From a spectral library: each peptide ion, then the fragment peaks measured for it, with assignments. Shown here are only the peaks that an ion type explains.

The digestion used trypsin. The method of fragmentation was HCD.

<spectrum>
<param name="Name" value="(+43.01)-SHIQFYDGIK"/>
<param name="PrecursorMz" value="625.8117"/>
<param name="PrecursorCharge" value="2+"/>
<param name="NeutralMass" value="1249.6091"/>
<masses>101.071 110.071 120.081 129.102 130.086 136.076 143.118 147.113 171.113 223.156 240.110 242.150 250.094 251.150 260.197 268.104 279.098 317.219 336.119 353.193 381.189 389.219 432.246 483.188 492.220 509.247 560.793 595.308 617.298 656.316 742.378 819.383 852.424 853.411 870.437 934.406 983.521 991.430</masses>
<heights>11 100 28 42 44 32 13 70 7 14 8 9 38 12 5 88 5 40 9 7 21 5 14 5 5 19 22 18 4 15 23 4 12 22 34 4 45 11</heights>
<ion>"Imm-Q" "Imm-H" "Imm-F" "y1-18" "y1-17" "Imm-Y" "int. GI-28" "y1" "int. GI" "int. HI-28" "a2" "int. IQ" "b2-18" "int. HI" "y2" "b2" "int. YD" "y3" "int. YDG" "a3" "b3" "int. IQF" "y4" "int. FYDG" "b4-17" "b4" "y9^2" "y5" "precursor-17^2" "b5" "y6" "b6" "y7-18" "y7-17" "y7" "b7" "y8" "b8"</ion>
</spectrum>
Assignment confidence: good

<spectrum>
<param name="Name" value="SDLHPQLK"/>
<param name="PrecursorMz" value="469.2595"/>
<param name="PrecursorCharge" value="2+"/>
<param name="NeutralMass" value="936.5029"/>
<masses>110.071 129.102 130.086 147.113 175.072 198.124 203.066 223.156 226.119 235.119 242.187 251.150 260.198 311.688 339.203 363.177 366.177 368.230 370.244 371.229 388.256 425.216 425.743 453.210 460.749 467.299 476.261 485.309 550.266 622.368 678.320 735.454 763.413 791.407</masses>
<heights>100 31 20 24 9 5 13 8 35 7 3 17 17 11 18 2 3 7 4 9 8 18 5 20 2 2 7 91 2 11 13 5 4 3</heights>
<ion>"Imm-H" "y1-18" "y1-17" "y1" "a2" "int. PQ-28" "b2" "int. LH-28" "int. PQ" "int. HP" "y2-18" "int. LH" "y2" "y5^2" "int. PQL" "int. HPQ" "int. DLH" "y6^2" "y3-18" "y3-17" "y3" "a4" "y7^2" "b4" "precursor-17^2" "y4-18" "int. LHPQ" "y4" "b5" "y5" "b6" "y6" "a7" "b7"</ion>
</spectrum>
Assignment confidence: firm